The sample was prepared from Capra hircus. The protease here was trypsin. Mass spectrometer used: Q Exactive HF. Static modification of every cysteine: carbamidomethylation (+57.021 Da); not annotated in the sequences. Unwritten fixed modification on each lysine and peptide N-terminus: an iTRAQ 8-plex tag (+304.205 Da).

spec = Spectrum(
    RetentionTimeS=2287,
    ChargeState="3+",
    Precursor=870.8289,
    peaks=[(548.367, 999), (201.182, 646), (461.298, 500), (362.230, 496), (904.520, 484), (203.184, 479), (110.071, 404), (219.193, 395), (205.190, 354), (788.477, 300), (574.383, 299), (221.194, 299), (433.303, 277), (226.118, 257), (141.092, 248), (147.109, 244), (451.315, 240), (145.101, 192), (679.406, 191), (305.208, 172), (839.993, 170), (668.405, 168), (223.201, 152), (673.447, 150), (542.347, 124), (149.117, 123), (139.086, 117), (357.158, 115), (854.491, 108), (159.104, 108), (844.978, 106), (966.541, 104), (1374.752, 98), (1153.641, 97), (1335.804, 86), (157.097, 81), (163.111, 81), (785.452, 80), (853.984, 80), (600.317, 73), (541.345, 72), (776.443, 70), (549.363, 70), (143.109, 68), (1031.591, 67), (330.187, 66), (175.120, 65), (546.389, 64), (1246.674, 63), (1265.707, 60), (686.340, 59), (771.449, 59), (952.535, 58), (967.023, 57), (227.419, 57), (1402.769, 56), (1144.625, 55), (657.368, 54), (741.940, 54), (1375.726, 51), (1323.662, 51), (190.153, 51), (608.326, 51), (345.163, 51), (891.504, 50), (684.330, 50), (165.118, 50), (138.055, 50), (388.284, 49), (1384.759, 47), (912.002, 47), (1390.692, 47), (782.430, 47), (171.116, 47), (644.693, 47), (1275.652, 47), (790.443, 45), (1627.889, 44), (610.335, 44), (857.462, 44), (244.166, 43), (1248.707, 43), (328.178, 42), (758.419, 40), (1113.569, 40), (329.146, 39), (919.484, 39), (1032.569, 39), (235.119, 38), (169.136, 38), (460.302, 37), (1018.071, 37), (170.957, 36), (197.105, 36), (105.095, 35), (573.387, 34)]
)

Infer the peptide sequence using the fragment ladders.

The precursor m/z of 870.8289 at charge 3+ translates to a neutral mass of 2609.465 Da.

y fragments, read from the C-terminus, starting with one water and one proton (19.018):
y1 451.315: +432.297 = K(+304.21)
y2 548.367: +97.052 = P
y3 679.406: +131.039 = M
y5 904.520: +225.114 = a gap that could be P + Q
y(n) 1390.692: +486.172 = a gap (residues unknown)
Step from the last y ion to MH+: 1219.78 = a gap (residues unknown)

b ladder, read from the N-terminal end, beginning with a proton (1.007):
b1 362.230: +361.223 = G with the terminal +304.21
b2 461.298: +99.068 = V
b3 574.383: +113.085 = L/I
b4 673.447: +99.064 = V
b5 788.477: +115.030 = D
b7 1335.804: +547.327 = a gap that could be D + K(+304.21)

b 788.477 plus y 1390.692 differs from the neutral mass plus two protons by 432.31 = K(+304.21)
b 1335.804 plus y 1390.692 differs from the neutral mass plus two protons by 115.02 = D
b 1335.804 plus y 904.520 differs from the neutral mass plus two protons by 371.16 = a gap (residues unknown)

Sequence with mass gaps: GVLVDKD[371.16 Da][225.114 Da]MPK. Any L could be I.

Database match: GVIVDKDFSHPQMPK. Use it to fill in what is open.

Gap 371.16 -> FSH (371.159)
Gap 225.114 -> PQ (225.111)
The whole peptide comes to 2609.477 Da, against 2609.465 measured.

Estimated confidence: 0.99
Identified fragments: 110.071 [imm(H)]; 226.118 [internal PQ]; 235.119 [internal HP]; 305.208 [intact tag]; 357.158 [internal PQM]; 362.230 [b1]; 433.303 [a2]; 451.315 [y1]; 461.298 [b2]; 546.389 [a3]; 548.367 [y2]; 574.383 [b3]; 668.405 [b7++]; 673.447 [b4]; 679.406 [y3]; 741.940 [b8++]; 776.443 [b9-H2O++]; 782.430 [internal KDFS]; 785.452 [b9++]; 788.477 [b5]; 790.443 [y4-NH3]; 844.978 [b10-H2O++]; 853.984 [b10++]; 854.491 [b10++ M+1]; 904.520 [y5]; 912.002 [y10++]; 966.541 [b12++]; 1335.804 [b7]; 1390.692 [y9]